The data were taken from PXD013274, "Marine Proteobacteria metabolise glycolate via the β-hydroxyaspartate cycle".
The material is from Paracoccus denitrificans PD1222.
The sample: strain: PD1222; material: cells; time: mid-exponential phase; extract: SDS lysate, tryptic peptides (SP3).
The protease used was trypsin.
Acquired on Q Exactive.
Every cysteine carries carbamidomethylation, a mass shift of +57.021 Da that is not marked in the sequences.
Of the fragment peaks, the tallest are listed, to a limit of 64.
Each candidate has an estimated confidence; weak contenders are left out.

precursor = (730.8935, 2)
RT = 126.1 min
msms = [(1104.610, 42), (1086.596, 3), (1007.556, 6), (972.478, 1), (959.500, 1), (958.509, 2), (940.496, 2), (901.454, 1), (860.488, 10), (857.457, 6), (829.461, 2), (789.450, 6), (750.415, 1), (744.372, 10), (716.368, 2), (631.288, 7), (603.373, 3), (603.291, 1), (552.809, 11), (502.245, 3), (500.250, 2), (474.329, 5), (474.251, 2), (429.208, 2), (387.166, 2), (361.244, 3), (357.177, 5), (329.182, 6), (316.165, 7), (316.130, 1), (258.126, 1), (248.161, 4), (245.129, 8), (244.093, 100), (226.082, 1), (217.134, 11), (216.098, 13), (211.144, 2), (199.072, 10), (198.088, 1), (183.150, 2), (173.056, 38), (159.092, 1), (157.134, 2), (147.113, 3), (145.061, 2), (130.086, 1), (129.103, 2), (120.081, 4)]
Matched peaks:
* 120.081 = immonium F
* 129.103 = y1-18
* 130.086 = y1-17
* 145.061 = a2
* 147.113 = y1
* 159.092 = immonium W
* 173.056 = b2
* 183.150 = internal IP-28
* 211.144 = internal IP
* 216.098 = a3
* 217.134 = internal PF-28
* 226.082 = b3-18
* 244.093 = b3
* 245.129 = internal PF
* 248.161 = y2
* 258.126 = internal AW
* 316.130 = internal WE
* 316.165 = internal PFA
* 329.182 = a4
* 357.177 = b4
* 361.244 = y3
* 387.166 = internal AWE
* 474.329 = y4
* 500.250 = internal AWEL
* 502.245 = internal PFAW
* 552.809 = y9^2
* 603.373 = y5
* 631.288 = internal PFAWE
* 744.372 = internal PFAWEL
* 789.450 = y6
* 860.488 = y7
* 1007.556 = y8
* 1086.596 = y9-18
* 1104.610 = y9
Potential peptides: {"DGAIPFAWELLTK": "confident, 99%"}
Elemental formula: C70H105N15O19
Calculated monoisotopic mass: 1459.7711 Da
Error: +0.9 ppm
Matched intensity: 90%
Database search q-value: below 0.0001
Protein's organism: Paracoccus denitrificans
Neutral mass: 1459.772 Da